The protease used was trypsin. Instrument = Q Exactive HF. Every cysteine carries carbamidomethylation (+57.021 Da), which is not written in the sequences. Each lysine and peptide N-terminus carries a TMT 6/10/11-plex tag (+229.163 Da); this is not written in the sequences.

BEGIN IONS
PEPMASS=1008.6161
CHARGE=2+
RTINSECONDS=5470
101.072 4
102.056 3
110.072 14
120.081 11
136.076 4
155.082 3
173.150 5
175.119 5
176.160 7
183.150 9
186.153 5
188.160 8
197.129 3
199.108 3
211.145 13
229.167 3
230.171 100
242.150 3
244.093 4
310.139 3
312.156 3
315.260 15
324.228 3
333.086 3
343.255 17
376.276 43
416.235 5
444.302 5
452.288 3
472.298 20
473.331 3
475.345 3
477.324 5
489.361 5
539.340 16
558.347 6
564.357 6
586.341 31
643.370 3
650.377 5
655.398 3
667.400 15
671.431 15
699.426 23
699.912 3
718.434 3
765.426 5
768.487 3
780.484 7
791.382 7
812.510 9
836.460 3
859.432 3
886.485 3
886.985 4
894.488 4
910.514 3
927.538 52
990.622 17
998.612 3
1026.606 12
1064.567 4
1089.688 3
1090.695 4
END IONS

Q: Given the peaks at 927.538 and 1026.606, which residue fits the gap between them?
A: The spacing of 99.068 matches valine (V), whose residue mass is 99.068.

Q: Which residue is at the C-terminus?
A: Residue: lysine (K).

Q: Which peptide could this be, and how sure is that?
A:
* LENLIDVPLIQYK, 99%

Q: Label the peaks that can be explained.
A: 376.276 = y1, 539.340 = y2, 667.400 = y3, 780.484 = y4, 990.622 = y6, 1089.688 = y7, 343.255 = b1, 472.298 = b2, 586.341 = b3, 699.426 = b4, 812.510 = b5, 927.538 = b6, 1026.606 = b7, 650.377 = y3-NH3, 910.514 = b6-NH3, 315.260 = a1, 444.302 = a2, 558.347 = a3, 671.431 = a4, 998.612 = a7, 183.150 = internal PL-CO, 197.129 = internal VP, 211.145 = internal PL, 242.150 = internal IQ, 244.093 = internal EN, 312.156 = internal DVP, 324.228 = internal PLI, 452.288 = internal PLIQ, 101.072 = imm. Q, 102.056 = imm. E, 136.076 = imm. Y, 230.171 = tag ion, 1090.695 = y7 M+1

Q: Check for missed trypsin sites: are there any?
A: Count: 0.

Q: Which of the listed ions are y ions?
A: y1, y2, y3, y4, y6 and y7.

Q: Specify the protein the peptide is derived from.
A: Transcription elongation factor, mitochondrial (Tefm, Q5SSK3), residues 115 to 127.